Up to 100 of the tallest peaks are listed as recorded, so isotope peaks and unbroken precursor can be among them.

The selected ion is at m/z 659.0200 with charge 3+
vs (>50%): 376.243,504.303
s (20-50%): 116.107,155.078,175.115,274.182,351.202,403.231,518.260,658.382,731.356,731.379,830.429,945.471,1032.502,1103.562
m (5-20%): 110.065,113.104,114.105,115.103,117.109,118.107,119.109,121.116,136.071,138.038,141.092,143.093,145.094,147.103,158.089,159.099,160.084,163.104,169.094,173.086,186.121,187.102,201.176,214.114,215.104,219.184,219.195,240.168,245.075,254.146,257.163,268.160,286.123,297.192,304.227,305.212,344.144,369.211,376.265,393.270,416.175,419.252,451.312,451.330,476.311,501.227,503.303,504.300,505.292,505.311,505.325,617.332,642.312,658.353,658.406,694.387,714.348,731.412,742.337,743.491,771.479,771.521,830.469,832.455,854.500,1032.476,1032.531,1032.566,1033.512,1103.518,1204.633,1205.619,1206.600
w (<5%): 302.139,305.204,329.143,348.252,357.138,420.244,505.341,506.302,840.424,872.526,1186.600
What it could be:
1) [+304.2054]-AQPGLTASDVNVDEVR (confidence 99%)
Mods: an iTRAQ 8-plex tag on the N-terminus; Elemental formula: C76[13C]7H139N24[15N]O30; Theoretical neutral mass: 1974.0325 Da; Precursor error: +2.9 ppm; Backbone bonds with an ion: 12 of 15; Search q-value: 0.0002; Precursor neutral mass: 1974.038 Da; Order taken from the database: P3-L5, V15-R16
Identified fragments:
  113.10 reporter ion
  114.11 reporter ion
  115.10 reporter ion
  116.11 reporter ion
  117.11 reporter ion
  118.11 reporter ion
  119.11 reporter ion
  121.12 reporter ion
  158.09 y1-NH3
  215.10 int(DV)
  257.16 y2-NH3
  274.18 y2
  305.21 cleaved tag
  344.14 int(VDE)
  348.25 a1
  376.24 b1
  403.23 y3
  476.31 a2
  501.23 y4-NH3
  504.30 b2
  505.31 b2 iso1
  518.26 y4
  617.33 y5
  714.35 y6-NH3
  731.38 y6
  771.48 b5
  830.43 y7
  854.50 b6-H2O
  872.53 b6
  945.47 y8
  1032.50 y9
  1033.51 y9 iso1
  1103.52 y10
  1186.60 y11-H2O

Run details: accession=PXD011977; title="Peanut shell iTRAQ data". Source species: Arachis hypogaea. Sample details: run type: fraction series; material: shell; extract: high-pH reversed-phase peptide fraction; itraq channels: mixed treatment conditions. Peptides were generated by digestion with trypsin. MS/MS acquired on TripleTOF 5600.